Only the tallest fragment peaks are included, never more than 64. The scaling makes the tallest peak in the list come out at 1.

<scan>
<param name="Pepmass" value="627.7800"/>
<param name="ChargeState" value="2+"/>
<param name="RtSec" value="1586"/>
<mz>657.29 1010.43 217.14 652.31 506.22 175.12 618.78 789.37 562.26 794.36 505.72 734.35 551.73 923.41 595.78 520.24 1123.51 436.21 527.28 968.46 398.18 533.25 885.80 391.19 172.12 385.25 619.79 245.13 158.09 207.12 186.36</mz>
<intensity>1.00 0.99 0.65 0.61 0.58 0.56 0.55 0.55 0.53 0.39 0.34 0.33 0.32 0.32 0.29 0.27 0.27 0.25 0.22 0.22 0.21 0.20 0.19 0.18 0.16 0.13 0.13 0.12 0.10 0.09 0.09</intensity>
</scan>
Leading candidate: MLSEHHESER
Estimated probability: 0.99
PTMs: none
Calculated mass: 1253.5459 Da
Error: -0.3 ppm
Share of listed intensity explained: 58%
Neutral mass: 1253.545 Da
Stretches of unproven order: S8-E9
Identified fragments: 158.09 [y1-17], 175.12 [y1], 217.14 [a2], 245.13 [b2], 391.19 [y3], 505.72 [y8^2], 520.24 [y4], 562.26 [y9^2], 618.78 [parent-18^2], 657.29 [y5], 794.36 [y6], 923.41 [y7], 1010.43 [y8], 1123.51 [y9]

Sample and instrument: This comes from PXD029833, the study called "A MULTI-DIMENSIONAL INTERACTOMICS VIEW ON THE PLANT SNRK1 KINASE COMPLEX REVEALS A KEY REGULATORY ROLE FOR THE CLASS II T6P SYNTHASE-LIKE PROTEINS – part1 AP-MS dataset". The biological material was derived from Arabidopsis thaliana. Proteolytic enzyme: trypsin.